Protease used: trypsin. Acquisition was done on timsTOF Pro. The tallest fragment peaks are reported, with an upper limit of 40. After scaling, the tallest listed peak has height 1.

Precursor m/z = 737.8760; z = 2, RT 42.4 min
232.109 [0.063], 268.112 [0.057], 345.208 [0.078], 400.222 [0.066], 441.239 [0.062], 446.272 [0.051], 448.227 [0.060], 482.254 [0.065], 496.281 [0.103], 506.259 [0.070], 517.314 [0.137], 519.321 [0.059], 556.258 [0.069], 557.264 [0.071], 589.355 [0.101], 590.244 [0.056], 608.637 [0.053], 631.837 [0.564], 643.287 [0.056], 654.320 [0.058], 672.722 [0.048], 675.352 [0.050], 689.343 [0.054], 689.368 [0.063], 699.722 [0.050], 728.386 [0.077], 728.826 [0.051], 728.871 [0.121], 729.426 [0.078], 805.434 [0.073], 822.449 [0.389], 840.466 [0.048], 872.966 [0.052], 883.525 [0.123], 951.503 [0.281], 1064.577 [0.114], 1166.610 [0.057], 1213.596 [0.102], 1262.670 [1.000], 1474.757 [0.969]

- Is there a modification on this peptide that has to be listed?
  None.

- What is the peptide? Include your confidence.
  PDPTLESFAASLAR [secure]

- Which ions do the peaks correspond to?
    446.27 y4
  517.31 y5
  822.45 y8
  951.50 y9
  1064.58 y10
  1262.67 y12
  631.84 y12^2+
  689.34 y13^2+
  805.43 y8-17
  506.26 b5-18
  728.87 precursor-18^2+
  1474.76 precursor

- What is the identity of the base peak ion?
  That's y12 at m/z 1262.670, in other words the last 12 residues (PTLESFAASLAR), charge 1+.

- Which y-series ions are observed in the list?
  y4, y5, y8, y9, y10, y12 and y13.